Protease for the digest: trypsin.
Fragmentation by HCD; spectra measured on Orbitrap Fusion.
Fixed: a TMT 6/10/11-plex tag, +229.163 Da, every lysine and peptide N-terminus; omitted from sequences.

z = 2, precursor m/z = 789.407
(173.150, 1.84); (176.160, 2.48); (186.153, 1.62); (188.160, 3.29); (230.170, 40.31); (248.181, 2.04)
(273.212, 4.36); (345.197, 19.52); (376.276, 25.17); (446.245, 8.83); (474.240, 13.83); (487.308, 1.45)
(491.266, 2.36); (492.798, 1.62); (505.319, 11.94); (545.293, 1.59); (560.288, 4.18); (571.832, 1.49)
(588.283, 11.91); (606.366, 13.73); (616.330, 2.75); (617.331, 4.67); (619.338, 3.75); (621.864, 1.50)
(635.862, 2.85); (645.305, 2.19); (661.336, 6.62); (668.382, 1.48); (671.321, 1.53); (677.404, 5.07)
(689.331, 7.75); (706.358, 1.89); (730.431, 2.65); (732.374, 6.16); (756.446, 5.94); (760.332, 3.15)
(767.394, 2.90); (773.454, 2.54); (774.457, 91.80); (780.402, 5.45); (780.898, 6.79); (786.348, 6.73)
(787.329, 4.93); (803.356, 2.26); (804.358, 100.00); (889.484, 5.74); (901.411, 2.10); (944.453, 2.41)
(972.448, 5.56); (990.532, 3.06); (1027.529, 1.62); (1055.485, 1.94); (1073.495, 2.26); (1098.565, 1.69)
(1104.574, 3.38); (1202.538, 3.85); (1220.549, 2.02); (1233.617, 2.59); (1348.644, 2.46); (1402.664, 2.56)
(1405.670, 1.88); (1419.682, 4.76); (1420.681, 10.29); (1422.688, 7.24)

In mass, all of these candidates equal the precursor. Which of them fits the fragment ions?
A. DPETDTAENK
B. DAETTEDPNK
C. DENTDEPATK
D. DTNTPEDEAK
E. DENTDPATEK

Which one? E, DENTDPATEK. Ion matches (b and y): 4 for A, 4 for B, 12 for C, 7 for D and 18 for E.

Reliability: high
Peaks accounted for:
* 230.170 = whole tag
* 345.197 = b1
* 376.276 = y1
* 446.245 = a2
* 474.240 = b2
* 487.308 = y2-18
* 505.319 = y2
* 560.288 = a3
* 588.283 = b3
* 606.366 = y3
* 661.336 = a4
* 671.321 = b4-18
* 677.404 = y4
* 689.331 = b4
* 756.446 = y5-18
* 774.457 = y5
* 780.402 = parent-18^2+
* 780.898 = parent-17^2+
* 786.348 = b5-18
* 787.329 = b5-17
* 804.358 = b5
* 889.484 = y6
* 901.411 = b6
* 944.453 = a7
* 972.448 = b7
* 990.532 = y7
* 1055.485 = b8-18
* 1073.495 = b8
* 1104.574 = y8
* 1202.538 = b9
* 1233.617 = y9